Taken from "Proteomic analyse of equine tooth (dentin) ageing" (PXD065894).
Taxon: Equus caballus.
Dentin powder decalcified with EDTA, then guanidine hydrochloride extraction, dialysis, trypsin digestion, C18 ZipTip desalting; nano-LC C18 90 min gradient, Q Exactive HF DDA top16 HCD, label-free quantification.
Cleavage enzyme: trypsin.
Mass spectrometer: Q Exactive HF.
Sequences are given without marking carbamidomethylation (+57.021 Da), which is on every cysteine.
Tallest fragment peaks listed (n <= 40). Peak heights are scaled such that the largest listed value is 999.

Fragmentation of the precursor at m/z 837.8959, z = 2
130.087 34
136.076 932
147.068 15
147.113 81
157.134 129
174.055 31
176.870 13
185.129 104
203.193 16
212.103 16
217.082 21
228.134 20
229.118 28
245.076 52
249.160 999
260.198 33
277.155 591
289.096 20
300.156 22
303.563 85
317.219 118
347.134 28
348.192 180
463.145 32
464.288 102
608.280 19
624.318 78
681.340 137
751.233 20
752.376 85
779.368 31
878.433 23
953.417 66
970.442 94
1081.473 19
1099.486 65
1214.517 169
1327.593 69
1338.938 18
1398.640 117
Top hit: YIALDEW(diox)AGCFGIK [very likely]
Matched intensity: 93% | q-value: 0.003 | Protein: SPARC (SPARC, F7APH4) | Species: Equus caballus | Precursor neutral mass: 1673.777 Da | Order not fixed by the main ion series: Y1-I2
Annotated peaks:
| m/z | ion |
|---|---|
| 130.087 | y1-NH3 |
| 136.076 | imm. Y |
| 147.113 | y1 |
| 157.134 | int IA-CO |
| 185.129 | int IA |
| 217.082 | int DE-CO |
| 229.118 | int LD |
| 245.076 | int DE |
| 249.160 | a2 |
| 260.198 | y2 |
| 277.155 | b2 |
| 289.096 | int AGC |
| 300.156 | int ALD |
| 317.219 | y3 |
| 347.134 | int W(diox)AG |
| 348.192 | b3 |
| 463.145 | int DEW(diox) |
| 464.288 | y4 |
| 624.318 | y5 |
| 681.340 | y6 |
| 752.376 | y7 |
| 953.417 | y8-NH3 |
| 970.442 | y8 |
| 1081.473 | y9-H2O |
| 1099.486 | y9 |
| 1214.517 | y10 |
| 1327.593 | y11 |
| 1398.640 | y12 |